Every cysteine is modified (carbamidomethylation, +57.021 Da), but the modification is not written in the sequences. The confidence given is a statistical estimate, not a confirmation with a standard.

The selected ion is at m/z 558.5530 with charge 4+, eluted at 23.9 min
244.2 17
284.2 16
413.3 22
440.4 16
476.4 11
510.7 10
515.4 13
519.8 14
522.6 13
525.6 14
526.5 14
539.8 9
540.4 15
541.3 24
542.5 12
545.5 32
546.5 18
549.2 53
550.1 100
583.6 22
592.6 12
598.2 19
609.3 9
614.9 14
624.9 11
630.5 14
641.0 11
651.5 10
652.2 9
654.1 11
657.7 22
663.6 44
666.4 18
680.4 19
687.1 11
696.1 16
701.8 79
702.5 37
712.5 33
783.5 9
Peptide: KPEEPVKSEQKPSTPEPVPK, 99%
Chemical formula: C99H163N25O33
Theoretical neutral mass: 2230.1845 Da
Share of listed intensity explained: 27%
Cleavages seen: 8 of 19
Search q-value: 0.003
Measured neutral mass: 2230.183 Da
Annotation: 244.2 y2; 440.4 y4; 476.4 y9^2; 540.4 y10^2; 641.0 b11^2; 666.4 y6; 680.4 b6; 701.8 y19^3; 712.5 y13^2; 783.5 b14^2

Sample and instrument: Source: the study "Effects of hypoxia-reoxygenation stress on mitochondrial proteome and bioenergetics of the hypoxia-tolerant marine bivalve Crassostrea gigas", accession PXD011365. Source species: Magallana gigas. Sample conditions: material: gill mitochondria; extract: phosphoprotein-enriched mitochondrial proteins. Enzyme: trypsin. Which fragmentation method? CID. Low-resolution MS/MS; allow 0.5 m/z on fragment masses.